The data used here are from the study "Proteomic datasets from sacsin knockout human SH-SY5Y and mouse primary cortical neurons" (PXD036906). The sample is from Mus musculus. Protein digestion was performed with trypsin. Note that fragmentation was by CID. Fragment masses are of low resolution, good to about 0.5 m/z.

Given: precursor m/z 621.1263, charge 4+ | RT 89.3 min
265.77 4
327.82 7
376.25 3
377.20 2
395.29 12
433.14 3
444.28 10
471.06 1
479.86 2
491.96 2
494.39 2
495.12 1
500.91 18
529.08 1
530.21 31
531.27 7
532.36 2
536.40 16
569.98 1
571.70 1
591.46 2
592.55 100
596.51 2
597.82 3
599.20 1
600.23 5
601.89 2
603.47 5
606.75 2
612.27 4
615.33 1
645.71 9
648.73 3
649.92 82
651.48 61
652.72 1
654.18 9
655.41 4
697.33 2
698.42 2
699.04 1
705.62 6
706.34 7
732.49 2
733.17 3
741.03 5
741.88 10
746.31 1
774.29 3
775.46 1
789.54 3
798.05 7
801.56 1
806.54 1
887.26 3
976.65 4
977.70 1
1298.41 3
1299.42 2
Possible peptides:
* (tmt)-MALDNLLANLPQAK(tmt)PGK(tmt) (prob. 0.99)
Molecular formula: C103[13C]12H196N25[15N]3O29S | Calculated mass: 2480.4757 Da | Mass error: +0.1 ppm | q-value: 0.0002 | Protein's organism: Mus musculus | Measured neutral mass: 2480.476 Da | Stretches of unproven order: M1-N5, P11-K14
Marked peaks: 376.25 (y1 +K(tmt)), 433.14 (y2 +G), 530.21 (y3 +P), 265.77 (y3^2), 648.73 (y8^2), 741.88 (y10^2 +AN), 774.29 (b5), 887.26 (b6 +L), 500.91 (b7^2 +L), 536.40 (b8^2 +A), 1298.41 (b10 +NL), 649.92 (b10^2), 976.65 (b14^2), 444.28 (y4^2 or b6^2), 531.27 (y3 13C), 775.46 (b5 13C), 1299.42 (b10 13C)